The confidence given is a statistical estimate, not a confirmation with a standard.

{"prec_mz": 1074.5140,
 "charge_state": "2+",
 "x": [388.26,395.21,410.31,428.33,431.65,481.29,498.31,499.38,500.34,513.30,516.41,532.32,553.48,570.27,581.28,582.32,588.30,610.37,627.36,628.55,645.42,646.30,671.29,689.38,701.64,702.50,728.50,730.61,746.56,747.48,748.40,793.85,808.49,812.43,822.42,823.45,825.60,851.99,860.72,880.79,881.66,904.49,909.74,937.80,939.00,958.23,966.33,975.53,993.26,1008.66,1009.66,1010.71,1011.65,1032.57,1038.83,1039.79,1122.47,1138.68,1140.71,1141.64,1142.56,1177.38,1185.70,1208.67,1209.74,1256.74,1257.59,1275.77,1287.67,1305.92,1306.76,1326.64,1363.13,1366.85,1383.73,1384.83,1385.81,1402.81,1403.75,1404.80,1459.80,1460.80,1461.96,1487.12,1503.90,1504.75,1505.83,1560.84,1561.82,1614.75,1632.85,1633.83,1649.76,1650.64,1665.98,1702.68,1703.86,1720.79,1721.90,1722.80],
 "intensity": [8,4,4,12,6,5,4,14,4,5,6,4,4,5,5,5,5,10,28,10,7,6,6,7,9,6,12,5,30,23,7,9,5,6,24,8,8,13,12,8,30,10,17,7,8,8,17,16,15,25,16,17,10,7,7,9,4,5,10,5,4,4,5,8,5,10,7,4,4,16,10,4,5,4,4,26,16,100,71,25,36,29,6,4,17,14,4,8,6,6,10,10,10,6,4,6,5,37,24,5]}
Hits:
1. (+57.02)-ASGDKETPPAEGEGHEAPIAK, 60%
2. ASGD(+57.02)KETPPAEGEGHEAPIAK, 10%
Fragment ions under the best match:
388.26  b4
410.31  y4-18
428.33  y4
498.31  b5-18
499.38  y5 or b5-17
516.41  b5
627.36  b6-18
645.42  b6
728.50  b7-18
746.56  b7
822.42  y8
823.45  y8 13C
825.60  b8-18 or b16(2+)
909.74  b18(2+)
1008.66  y10
1009.66  y10 13C
1010.71  y20(2+)
1140.71  b11
1141.64  b11 13C
1208.67  y12
1209.74  y12 13C
1287.67  y13-18
1305.92  y13
1306.76  y13 13C
1326.64  b13
1383.73  b14
1384.83  y14-18
1385.81  y14-18 13C
1402.81  y14
1403.75  y14 13C
1503.90  y15
1504.75  y15 13C
1614.75  y16-18
1632.85  y16
1633.83  y16 13C
1649.76  b16
1650.64  b16 13C
1720.79  b17
1721.90  b17 13C

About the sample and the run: Species sampled: Homo sapiens. Conditions of this sample: strain: MDA-MB-231; material: cells; extract: avidin pulldown of biotinylated proteins. The digestion used trypsin. Acquisition was done on LTQ Orbitrap Velos. Fragments were measured at unit resolution, so match them within 0.5 m/z.